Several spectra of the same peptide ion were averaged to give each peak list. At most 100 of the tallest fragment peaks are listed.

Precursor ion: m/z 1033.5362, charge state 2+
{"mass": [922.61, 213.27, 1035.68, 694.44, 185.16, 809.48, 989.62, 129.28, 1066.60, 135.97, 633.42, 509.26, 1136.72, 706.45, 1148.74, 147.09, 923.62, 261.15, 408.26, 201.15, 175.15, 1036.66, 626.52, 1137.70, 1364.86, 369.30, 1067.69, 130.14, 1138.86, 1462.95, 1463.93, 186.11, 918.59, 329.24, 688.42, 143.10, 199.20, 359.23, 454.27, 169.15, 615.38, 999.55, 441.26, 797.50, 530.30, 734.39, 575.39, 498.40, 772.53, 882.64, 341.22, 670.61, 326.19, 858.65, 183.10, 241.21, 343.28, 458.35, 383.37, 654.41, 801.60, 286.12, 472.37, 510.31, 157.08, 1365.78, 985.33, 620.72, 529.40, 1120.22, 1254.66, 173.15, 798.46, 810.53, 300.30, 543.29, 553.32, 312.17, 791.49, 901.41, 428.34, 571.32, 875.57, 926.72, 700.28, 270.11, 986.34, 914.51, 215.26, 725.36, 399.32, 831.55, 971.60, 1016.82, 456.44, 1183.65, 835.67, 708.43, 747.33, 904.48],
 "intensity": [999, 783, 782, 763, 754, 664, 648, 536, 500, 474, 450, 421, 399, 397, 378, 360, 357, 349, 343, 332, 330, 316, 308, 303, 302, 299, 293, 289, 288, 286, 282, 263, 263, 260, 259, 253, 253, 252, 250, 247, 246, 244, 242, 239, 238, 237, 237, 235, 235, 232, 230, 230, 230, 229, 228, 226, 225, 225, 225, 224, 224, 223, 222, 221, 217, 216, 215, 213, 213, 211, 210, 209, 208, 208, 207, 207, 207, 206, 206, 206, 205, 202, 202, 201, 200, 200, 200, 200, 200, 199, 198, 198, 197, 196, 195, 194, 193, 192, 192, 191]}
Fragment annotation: 147.09: y1, 261.15: y3, 408.26: y4, 509.26: y5, 694.44: y7, 809.48: y8, 922.61: y9, 1035.68: y10, 1148.74: y11, 1364.86: y13, 213.27: b2, 326.19: b3, 615.38: b6, 918.59: b9, 129.28: y1-H2O, 791.49: y8-H2O, 904.48: y9-H2O, 185.16: a2, 472.37: a5, 810.53: y8+i, 923.62: y9+i, 1036.66: y10+i, 1365.78: y13+i
Top hit: VILSSDSSELIIDGQTFGGK (secure, 99%)
Modified residues: none; Molecular formula: C90H148N22O33; Calculated mass: 2065.0579 Da; Share of listed intensity explained: 34%

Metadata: The specimen is from Zea mays. Fragmentation | HCD. Fragments were measured at unit resolution, so match them within 0.5 m/z.